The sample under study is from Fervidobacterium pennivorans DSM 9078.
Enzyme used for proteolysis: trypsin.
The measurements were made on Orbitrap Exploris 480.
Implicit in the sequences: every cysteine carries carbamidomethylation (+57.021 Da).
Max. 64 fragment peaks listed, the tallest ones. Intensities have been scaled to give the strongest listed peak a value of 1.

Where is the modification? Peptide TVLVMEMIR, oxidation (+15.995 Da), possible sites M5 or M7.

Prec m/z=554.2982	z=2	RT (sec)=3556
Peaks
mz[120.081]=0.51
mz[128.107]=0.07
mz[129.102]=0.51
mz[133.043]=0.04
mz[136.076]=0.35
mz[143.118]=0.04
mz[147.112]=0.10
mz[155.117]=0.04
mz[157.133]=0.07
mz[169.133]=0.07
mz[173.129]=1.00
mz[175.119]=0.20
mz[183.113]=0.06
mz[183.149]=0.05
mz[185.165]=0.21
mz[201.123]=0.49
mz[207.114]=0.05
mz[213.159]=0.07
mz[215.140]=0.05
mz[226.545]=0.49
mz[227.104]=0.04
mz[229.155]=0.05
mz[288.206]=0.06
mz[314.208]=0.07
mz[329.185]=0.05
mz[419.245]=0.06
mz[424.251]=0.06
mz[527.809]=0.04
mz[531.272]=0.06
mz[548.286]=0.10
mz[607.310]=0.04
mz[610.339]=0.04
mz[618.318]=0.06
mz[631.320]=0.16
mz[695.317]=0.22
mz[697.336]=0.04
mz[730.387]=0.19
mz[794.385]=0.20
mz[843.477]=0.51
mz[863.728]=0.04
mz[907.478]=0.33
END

M5 is the site: TVLVM[Oxidation]EMIR. Checked against y3 at 419.245 and y4 at 548.286: M5 fits, no fit for M7.

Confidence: high
Identified fragments:
173.129,a2
843.477,y7-CH4SO
201.123,b2
907.478,y7
695.317,y5
185.165,internal VL-CO
794.385,y6
175.119,y1
730.387,y6-CH4SO
631.320,y5-CH4SO
548.286,y4
213.159,internal VL
314.208,b3
288.206,y2
419.245,y3
183.113,b2-H2O